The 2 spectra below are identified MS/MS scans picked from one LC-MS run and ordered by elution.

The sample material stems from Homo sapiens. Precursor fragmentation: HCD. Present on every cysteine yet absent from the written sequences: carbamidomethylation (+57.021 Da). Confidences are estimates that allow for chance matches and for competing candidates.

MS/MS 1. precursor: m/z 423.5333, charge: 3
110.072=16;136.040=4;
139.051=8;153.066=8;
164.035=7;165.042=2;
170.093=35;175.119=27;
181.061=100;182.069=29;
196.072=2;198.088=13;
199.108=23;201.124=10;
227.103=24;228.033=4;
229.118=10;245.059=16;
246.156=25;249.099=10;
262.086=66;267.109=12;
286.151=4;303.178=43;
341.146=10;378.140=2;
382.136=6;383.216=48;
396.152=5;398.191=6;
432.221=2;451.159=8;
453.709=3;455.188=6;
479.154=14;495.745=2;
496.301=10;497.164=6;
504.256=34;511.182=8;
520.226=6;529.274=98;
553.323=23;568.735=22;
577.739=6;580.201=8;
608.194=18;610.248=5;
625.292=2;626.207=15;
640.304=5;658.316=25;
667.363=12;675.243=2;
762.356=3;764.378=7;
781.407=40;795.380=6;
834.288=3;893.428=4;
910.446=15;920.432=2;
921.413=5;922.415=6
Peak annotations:
175.119 y1 +R
246.156 y2 +A
383.216 y3 +H
496.301 y4 +L
553.323 y5 +G
667.363 y6 +N
781.407 y7 +N
910.446 y8 +E
504.256 y9^2 +P
262.086 b2 +NM[+15.9949]
764.378 y7-NH3
893.428 y8-NH3
495.745 y9-NH3^2
198.088 b2-CH4SO
245.059 b2-NH3
341.146 int PEN
455.188 int PENN
625.292 int PENNGL
110.072 immonium H
Best match: NM[+15.9949]PENNGLHAR
Match confidence: 99%
Other contenders: none in contention
PTMs: oxidation on M2

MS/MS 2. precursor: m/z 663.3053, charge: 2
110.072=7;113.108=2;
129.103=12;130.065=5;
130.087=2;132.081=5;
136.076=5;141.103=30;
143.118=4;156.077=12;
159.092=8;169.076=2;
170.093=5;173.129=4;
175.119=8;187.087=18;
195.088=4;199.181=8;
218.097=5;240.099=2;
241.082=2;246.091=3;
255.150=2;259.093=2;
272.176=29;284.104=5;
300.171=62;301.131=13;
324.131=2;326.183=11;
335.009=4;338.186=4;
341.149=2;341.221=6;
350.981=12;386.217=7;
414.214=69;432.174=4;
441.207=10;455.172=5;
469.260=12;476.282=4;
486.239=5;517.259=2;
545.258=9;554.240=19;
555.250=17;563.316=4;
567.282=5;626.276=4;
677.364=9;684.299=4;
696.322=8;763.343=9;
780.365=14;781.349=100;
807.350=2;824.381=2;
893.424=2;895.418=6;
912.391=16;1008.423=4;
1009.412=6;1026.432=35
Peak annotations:
156.077 y1 +H
326.183 y3 +GL
441.207 y4 +N[+0.9840]
555.250 y5 +N
684.299 y6 +E
781.349 y7 +P
912.391 y8 +M
1026.432 y9 +N
300.171 b2 +LW
414.214 b3 +N
545.258 b4 +M
763.343 y7-H2O
1008.423 y9-H2O
1009.412 y9-NH3
272.176 a2
386.217 a3
517.259 a4
218.097 int NM-CO
246.091 int NM
301.131 int WN
341.149 int PEN
432.174 int WNM
626.276 int PENN[+0.9840]GL
110.072 immonium H
159.092 immonium W
Best match: LWNMPENN[+0.9840]GLH
Match confidence: 90%
Other contenders: none in contention
PTMs: deamidation on N8